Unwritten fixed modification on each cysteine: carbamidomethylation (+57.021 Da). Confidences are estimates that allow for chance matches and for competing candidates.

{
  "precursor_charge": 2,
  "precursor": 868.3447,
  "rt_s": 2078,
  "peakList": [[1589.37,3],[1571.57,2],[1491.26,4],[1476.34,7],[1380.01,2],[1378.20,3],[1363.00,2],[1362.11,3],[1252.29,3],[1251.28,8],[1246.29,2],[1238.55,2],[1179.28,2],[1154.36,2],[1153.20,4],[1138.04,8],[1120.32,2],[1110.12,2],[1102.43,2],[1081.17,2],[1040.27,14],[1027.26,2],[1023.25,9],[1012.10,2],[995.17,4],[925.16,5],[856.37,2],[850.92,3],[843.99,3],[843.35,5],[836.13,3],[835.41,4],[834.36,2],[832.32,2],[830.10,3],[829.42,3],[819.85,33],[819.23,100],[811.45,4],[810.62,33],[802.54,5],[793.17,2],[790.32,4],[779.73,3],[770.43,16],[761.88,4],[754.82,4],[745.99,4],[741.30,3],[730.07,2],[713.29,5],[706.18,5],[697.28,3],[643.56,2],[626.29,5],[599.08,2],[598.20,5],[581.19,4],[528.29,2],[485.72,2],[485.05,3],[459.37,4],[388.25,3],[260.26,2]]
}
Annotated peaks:
- 260.26: y(2) +LK
- 388.25: y(3) +Q
- 459.37: y(4) +A
- 741.30: y(6) +DS[Phospho]
- 856.37: y(7) +D
- 1023.25: y(8) +S[Phospho]
- 1251.28: y(10) +LD
- 754.82: y(12)++ +QE
- 485.05: b(4)
- 598.20: b(5) +L
- 713.29: b(6) +D
- 995.17: b(8) +S[Phospho]D
- 1110.12: b(9) +D
- 1476.34: b(12) +S[Phospho]AQ
- 1589.37: b(13) +L
- 528.29: y(5)-H3PO4
- 925.16: y(8)-H3PO4
- 1040.27: y(9)-H3PO4
- 1120.32: y(9)-H2O
- 1153.20: y(10)-H3PO4
- 581.19: b(5)-NH3
- 1179.28: b(10)-H3PO4
- 819.23: precursor-H3PO4++
- 599.08: b(5) iso1
- 1154.36: y(10)-H3PO4 iso1
- 1252.29: y(10) iso1
Possible peptides:
1. LNQELDS[Phospho]DDS[Phospho]AQLK - 99%
Modified residues: phosphorylation on S7 and phosphorylation on S10; Theoretical neutral mass: 1734.6751 Da; Intensity explained: 52%; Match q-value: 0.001; Order not shown by the fragments: L1-N2, Q3-E4

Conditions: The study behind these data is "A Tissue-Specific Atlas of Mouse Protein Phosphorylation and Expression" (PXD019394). Origin (species): Mus musculus. Recorded for this sample: run type: fraction series; material: testis; extract: phosphopeptides, SCX-IMAC enrichment; fraction: 2. The proteins were cleaved with trypsin. Instrument: LTQ Orbitrap; fragmentation: CID. Fragment tolerance: 0.5 m/z.